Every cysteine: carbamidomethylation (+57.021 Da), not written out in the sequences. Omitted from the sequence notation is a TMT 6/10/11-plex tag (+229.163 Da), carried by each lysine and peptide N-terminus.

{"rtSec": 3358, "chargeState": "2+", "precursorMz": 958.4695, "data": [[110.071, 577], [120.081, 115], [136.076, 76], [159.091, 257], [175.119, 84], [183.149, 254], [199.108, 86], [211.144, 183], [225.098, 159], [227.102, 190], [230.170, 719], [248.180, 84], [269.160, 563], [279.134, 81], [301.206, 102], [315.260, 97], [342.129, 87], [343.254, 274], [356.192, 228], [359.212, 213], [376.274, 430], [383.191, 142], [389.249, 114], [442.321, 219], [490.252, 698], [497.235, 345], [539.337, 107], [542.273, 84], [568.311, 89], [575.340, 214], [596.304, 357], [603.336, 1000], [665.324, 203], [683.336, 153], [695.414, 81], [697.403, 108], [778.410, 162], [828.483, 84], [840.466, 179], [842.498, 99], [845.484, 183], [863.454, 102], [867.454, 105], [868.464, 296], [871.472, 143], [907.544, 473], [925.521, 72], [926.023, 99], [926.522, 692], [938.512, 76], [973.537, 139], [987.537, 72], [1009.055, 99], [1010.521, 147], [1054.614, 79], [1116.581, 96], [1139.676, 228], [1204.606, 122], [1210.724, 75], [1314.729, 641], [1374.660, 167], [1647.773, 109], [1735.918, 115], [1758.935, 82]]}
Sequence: IVGPEDFEEEWSHL, probability 99%
Modifications: only the fixed ones
Mass error: +2.2 ppm
Matched intensity: 29%
Cleavages seen: 8 of 13
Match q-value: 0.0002
Taxon: Oceanidesulfovibrio marinus
Measured neutral mass: 1914.924 Da
Stretches of unproven order: G3-D6, H13-L14
Peak identities: 110.07 immonium H; 120.08 immonium F; 159.09 immonium W; 230.17 tag ion; 269.16 y2; 315.26 a1; 342.13 int. PED; 343.25 b1; 356.19 y3; 383.19 int. VGPE; 442.32 b2; 542.27 y4; 840.47 b6; 987.54 b7; 1116.58 b8; 1374.66 b10; 1647.77 b12
Probably mixed in: EMIPYFPLGTYK/2 at m/z 959.04, with 376.27 y1; 490.25 b2; 539.34 y2; 603.34 b3; 697.40 y4; 863.45 b5; 907.54 y6; 1010.52 b6; 1054.61 y7; 1314.73 y9

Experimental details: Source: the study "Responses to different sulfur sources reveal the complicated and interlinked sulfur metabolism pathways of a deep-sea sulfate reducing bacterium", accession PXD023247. Organism of origin: Oceanidesulfovibrio marinus. Experimental condition: run type: fraction series; strain: CS1; material: cells. The digesting enzyme was trypsin. Fragmentation: HCD; instrument: Q Exactive Plus.